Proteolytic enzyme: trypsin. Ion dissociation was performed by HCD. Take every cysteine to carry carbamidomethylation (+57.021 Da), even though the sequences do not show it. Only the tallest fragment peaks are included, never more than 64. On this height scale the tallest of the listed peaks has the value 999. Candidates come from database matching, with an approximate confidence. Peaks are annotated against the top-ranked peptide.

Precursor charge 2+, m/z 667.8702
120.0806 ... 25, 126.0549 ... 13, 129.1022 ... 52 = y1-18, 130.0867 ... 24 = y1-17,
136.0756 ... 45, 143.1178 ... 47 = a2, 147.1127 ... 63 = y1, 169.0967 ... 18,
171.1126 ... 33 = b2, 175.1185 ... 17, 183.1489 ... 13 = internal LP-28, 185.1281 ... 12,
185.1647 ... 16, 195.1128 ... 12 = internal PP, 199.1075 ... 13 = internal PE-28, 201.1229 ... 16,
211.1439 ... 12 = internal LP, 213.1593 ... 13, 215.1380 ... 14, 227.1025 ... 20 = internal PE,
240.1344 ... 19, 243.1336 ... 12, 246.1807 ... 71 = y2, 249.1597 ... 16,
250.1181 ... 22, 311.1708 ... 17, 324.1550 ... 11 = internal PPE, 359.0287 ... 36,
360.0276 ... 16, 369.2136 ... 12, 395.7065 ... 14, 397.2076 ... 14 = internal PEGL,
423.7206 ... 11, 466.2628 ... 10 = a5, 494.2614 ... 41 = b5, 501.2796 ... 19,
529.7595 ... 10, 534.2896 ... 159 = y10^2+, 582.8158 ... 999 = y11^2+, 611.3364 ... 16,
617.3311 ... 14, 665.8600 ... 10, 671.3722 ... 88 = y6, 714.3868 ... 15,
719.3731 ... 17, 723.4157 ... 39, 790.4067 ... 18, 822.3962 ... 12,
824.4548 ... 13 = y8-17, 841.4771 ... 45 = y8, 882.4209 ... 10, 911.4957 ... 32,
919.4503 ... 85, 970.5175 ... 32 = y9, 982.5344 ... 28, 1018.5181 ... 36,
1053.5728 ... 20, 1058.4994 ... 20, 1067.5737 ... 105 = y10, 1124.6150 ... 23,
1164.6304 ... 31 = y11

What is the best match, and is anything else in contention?
AVPPEGLPQAEVK (confidence 99%)

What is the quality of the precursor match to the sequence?
The expected m/z is 667.8694, making the error +1.3 ppm.

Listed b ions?
b2 and b5.